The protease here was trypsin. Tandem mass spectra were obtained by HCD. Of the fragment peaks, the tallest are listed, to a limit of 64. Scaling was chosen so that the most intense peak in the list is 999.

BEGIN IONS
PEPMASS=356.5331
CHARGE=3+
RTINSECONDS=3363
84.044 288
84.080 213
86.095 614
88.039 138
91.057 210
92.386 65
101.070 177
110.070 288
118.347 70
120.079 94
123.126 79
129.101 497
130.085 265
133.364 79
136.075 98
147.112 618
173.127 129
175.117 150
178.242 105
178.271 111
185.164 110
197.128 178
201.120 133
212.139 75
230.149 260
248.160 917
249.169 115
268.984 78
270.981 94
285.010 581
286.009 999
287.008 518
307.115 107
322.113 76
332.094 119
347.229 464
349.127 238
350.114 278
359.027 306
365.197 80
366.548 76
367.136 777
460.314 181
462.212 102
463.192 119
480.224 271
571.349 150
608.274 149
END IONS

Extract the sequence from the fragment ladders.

For precursor m/z 356.5331 and charge 3+: neutral mass 1066.577 Da.

In the y series, reading runs from the C-terminus and begins at water plus a proton (19.018):
y1 147.112: +128.094 = K
y2 248.160: +101.048 = T
y3 347.229: +99.069 = V
y4 460.314: +113.085 = L/I
Whole peptide (MH+) minus the last y ion: 607.27 = a stretch of undetermined residues

b ions in order from the N-terminus, measured from a proton (1.007):
b? 367.136: +366.129 = a stretch of undetermined residues
b? 480.224: +113.088 = L/I
b? 608.274: +128.050 = Q

Sequence with mass gaps: [366.129]LQLVTK. L = Leu or Ile.

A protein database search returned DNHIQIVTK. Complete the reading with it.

DNH accounts for the 366.129 gap (calc. 366.129).
Whole peptide: calculated 1066.577 Da, measured 1066.577.

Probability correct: 99%
Fragment ions:
84.04: Imm-Q-NH3
84.08: Imm-K-NH3
86.10: Imm-L/I
88.04: a1
101.07: Imm-Q
110.07: Imm-H
129.10: y1-H2O
130.09: y1-NH3
147.11: y1
230.15: y2-H2O
248.16: y2
347.23: y3
349.13: b3-H2O
350.11: b3-NH3
367.14: b3
460.31: y4
462.21: b4-H2O
463.19: b4-NH3
480.22: b4
571.35: y5-NH3
608.27: b5